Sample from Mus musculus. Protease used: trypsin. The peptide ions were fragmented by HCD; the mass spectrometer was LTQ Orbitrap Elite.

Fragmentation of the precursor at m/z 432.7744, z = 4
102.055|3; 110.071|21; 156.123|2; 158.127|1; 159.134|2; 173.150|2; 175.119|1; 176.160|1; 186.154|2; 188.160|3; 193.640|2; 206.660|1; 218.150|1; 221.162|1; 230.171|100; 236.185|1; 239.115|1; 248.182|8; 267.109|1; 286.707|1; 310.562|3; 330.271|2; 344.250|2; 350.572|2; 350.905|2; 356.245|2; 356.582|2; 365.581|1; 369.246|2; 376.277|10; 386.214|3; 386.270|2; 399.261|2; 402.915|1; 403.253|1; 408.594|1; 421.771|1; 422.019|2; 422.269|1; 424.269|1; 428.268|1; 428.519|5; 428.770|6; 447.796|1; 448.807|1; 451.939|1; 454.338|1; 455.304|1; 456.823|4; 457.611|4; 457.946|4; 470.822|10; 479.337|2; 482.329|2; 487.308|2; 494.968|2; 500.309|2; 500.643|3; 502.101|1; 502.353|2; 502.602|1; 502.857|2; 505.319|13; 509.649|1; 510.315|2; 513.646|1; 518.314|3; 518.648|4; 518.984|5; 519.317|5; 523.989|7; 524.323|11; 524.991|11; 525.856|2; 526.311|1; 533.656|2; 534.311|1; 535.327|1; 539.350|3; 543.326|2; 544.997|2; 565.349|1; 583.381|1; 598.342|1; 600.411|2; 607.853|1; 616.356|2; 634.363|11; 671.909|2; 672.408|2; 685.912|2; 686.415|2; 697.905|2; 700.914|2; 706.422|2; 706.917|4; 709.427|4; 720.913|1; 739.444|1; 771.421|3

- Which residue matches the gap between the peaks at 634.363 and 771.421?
  Difference 137.058, in line with histidine (H) (residue mass 137.059).

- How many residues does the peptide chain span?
  8 residues in total.

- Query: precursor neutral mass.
  The neutral mass is 1727.068 Da, from (m/z − 1.00728) × 4.

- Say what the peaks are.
  376.277  y1 +K(tmt)
505.319  y2 +E
634.363  y3 +E
771.421  y4 +H
386.214  y4^2
671.909  y7^2 +LTK(tmt)
386.270  b1 +(tmt)-R
193.640  b1^2
600.411  b3 +LT
479.337  b4^2 +K(tmt)
365.581  b5^3 +H
408.594  b6^3 +E
487.308  y2-H2O
616.356  y3-H2O
482.329  b2-NH3
583.381  b3-NH3
470.822  b4-NH3^2
539.350  b5-NH3^2
428.268  precursor-H2O^4
428.519  precursor-NH3^4
102.055  imm E
110.071  imm H
230.171  cleaved tag
428.770  precursor-NH3^4 isotope
672.408  y7^2 isotope

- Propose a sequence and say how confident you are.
  (tmt)-RLTK(tmt)HEEK(tmt) (prob. 99%)

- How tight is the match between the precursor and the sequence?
  Expected m/z 432.7738; deviation +1.3 ppm.